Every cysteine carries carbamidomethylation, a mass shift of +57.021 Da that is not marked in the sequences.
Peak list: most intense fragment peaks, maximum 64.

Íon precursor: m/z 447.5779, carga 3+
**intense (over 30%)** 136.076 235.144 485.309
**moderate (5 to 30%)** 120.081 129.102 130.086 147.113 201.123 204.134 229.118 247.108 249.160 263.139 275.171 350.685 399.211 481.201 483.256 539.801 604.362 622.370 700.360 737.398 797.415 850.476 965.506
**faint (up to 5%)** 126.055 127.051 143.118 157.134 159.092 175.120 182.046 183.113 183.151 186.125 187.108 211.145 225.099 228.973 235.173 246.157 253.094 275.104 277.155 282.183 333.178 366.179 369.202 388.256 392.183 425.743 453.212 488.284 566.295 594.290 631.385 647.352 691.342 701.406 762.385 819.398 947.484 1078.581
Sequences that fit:
1. VYIDLN[Deamidated]HPLAGK (confidence 99%)
Formula: C62H97N15O18
Theoretical neutral mass: 1339.7136 Da
Precursor mass error: -1.3 ppm
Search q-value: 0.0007
Measured neutral mass: 1339.712 Da
Residues whose order the peaks leave open: V1-Y2
What each peak is:
* 147.113 = y1+
* 204.134 = y2+
* 275.171 = y3+
* 388.256 = y4+
* 485.309 = y5+
* 622.370 = y6+
* 737.398 = y7+
* 369.202 = y7++
* 850.476 = y8+
* 425.743 = y8++
* 965.506 = y9+
* 483.256 = y9++
* 1078.581 = y10+
* 539.801 = y10++
* 263.139 = b2+
* 129.102 = y1-H2O+
* 130.086 = y1-NH3+
* 186.125 = y2-H2O+
* 187.108 = y2-NH3+
* 235.144 = a2+
* 183.151 = internal PL-CO
* 201.123 = internal ID-CO
* 211.145 = internal PL
* 225.099 = internal N[Deamidated]H-CO
* 229.118 = internal ID
* 249.160 = internal YI-CO
* 253.094 = internal N[Deamidated]H
* 277.155 = internal YI
* 282.183 = internal PLA
* 366.179 = internal LN[Deamidated]H
* 392.183 = internal YID
* 481.201 = internal DLN[Deamidated]H
* 136.076 = imm. Y

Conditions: Sample details: organism: Metallosphaera javensis; material: whole cells; treatment: none (host monoculture). Enzyme: trypsin. Spectra were acquired by HCD fragmentation; the instrument was Orbitrap Exploris 480.